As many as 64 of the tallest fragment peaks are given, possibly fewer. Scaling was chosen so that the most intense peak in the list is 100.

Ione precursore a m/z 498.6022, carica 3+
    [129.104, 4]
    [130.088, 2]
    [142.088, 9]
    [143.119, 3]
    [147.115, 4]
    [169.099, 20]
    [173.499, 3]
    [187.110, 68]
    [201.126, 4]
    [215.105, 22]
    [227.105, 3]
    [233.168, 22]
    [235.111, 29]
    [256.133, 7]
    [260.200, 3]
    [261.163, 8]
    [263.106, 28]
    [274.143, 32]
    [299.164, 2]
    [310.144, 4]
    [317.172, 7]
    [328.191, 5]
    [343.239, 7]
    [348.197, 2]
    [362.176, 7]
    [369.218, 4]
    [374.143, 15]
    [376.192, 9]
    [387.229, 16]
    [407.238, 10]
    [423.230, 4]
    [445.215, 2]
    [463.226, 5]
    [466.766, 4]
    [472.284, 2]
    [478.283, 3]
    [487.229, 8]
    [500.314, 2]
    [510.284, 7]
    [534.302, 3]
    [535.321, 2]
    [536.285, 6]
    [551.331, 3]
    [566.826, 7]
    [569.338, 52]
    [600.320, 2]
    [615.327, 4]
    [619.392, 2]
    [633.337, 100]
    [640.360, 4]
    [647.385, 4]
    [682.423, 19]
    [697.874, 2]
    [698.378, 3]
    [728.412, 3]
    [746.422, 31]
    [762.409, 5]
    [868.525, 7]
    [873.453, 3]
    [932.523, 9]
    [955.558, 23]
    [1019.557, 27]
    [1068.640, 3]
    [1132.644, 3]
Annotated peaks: 147.115 -> y1, 260.200 -> y2, 407.238 -> y3, 536.285 -> y4, 633.337 -> y5, 317.172 -> y5^2+, 746.422 -> y6, 932.523 -> y7, 466.766 -> y7^2+, 1019.557 -> y8, 510.284 -> y8^2+, 1132.644 -> y9, 566.826 -> y9^2+, 640.360 -> y10^2+, 697.874 -> y11^2+, 215.105 -> b2, 362.176 -> b3, 129.104 -> y1-18, 130.088 -> y1-17, 343.239 -> y3-64, 472.284 -> y4-64, 569.338 -> y5-64, 615.327 -> y5-18, 682.423 -> y6-64, 728.412 -> y6-18, 868.525 -> y7-64, 955.558 -> y8-64, 478.283 -> y8-64^2+, 1068.640 -> y9-64, 187.110 -> a2, 201.126 -> internal-LS, 227.105 -> internal-PE, 233.168 -> internal-FL-28, 235.111 -> internal-DF-28, 256.133 -> internal-SK(cm)-18, 261.163 -> internal-FL, 263.106 -> internal-DF, 274.143 -> internal-SK(cm), 348.197 -> internal-FLS, 369.218 -> internal-LSK(cm)-18, 374.143 -> internal-PEM(ox), 376.192 -> internal-DFL, 387.229 -> internal-LSK(cm), 463.226 -> internal-DFLS, 487.229 -> internal-LPEM(ox), 500.314 -> internal-LSK(cm)L, 534.302 -> internal-FLSK(cm), 698.378 -> y11^2+ isotope
Proposed sequence: VDFLSK(cm)LPEM(ox)LK (75%)

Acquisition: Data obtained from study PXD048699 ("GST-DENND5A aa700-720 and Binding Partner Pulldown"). The sample is from Rattus norvegicus. enzyme=trypsin. Spectra from Orbitrap Fusion.